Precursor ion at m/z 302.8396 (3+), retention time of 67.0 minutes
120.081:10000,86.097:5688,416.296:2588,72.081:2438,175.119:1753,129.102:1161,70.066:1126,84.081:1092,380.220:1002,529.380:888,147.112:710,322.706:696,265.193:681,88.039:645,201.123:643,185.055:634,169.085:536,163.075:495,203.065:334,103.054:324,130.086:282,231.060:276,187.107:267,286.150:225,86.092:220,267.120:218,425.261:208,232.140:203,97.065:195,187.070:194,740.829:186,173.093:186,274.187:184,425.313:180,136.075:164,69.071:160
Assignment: FDDILKR
Match confidence: 99%
Not ruled out: none
Modified residues: none
Formula: C41H67N11O12
Theoretical neutral mass: 905.4971 Da
Matched intensity: 70%
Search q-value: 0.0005
Source protein: Transcriptional activator protein UGA3 (UGA3, P26370)
Species: Saccharomyces cerevisiae
Explained peaks: y1 (175.119), y3 (416.296), y4 (529.380), y4^2 (265.193), y5^2 (322.706), y6^2 (380.220), int. DD-28 (203.065), int. DD (231.060), imm(K-17) (84.081), imm(L/I) (86.097), imm(D) (88.039), imm(F) (120.081)

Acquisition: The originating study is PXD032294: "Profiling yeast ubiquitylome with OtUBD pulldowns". The sample was sourced from Saccharomyces cerevisiae. Sample details: material: whole cell lysate, affinity pulldown eluate; medium: YPD; time: mid-exponential phase. Digestion protease: trypsin. The instrument used was Q Exactive.